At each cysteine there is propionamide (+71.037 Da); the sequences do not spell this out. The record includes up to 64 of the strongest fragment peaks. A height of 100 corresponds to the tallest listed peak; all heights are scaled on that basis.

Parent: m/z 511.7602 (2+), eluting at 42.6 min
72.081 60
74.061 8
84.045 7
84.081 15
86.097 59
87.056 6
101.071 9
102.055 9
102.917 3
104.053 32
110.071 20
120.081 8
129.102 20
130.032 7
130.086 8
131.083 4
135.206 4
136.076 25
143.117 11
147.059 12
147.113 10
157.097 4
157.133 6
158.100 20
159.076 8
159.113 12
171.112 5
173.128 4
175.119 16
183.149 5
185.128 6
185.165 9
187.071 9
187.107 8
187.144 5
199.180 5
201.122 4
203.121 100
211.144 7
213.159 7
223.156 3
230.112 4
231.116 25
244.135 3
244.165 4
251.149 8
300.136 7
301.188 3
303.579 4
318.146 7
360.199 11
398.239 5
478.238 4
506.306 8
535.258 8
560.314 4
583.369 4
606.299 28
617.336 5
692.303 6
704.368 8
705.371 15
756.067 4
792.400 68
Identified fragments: y1 at 175.12; y4 at 535.26; y5 at 606.30; y6 at 705.37; y7 at 792.40; b2 at 231.12; b3 at 318.15; b3-H2O at 300.14; a2 at 203.12; int(VA-CO) at 143.12; int(VS-CO) at 159.11; int(VA) at 171.11; int(VS) at 187.11; imm. V at 72.08; imm. T at 74.06; imm. Q-NH3 at 84.05; imm. Q at 101.07; imm. M at 104.05
Call: MVSVAQMTR (confidence 0.99)
Calculated monoisotopic mass: 1021.5049 Da; Mass error: +1.0 ppm; Share of listed intensity explained: 52%; Backbone bonds with an ion: 5 of 8; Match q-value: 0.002; Neutral mass: 1021.506 Da; Order taken from the database: M1-V2, Q6-T8

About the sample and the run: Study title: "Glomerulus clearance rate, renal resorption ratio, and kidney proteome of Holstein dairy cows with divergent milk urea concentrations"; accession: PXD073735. The sample was obtained from Bos taurus. Conditions of this sample: strain: German Holstein; material: kidney cortex and medulla; medium: total mixed ration, 15% crude protein. Peptides were generated by digestion with trypsin. The instrument used was Q Exactive HF.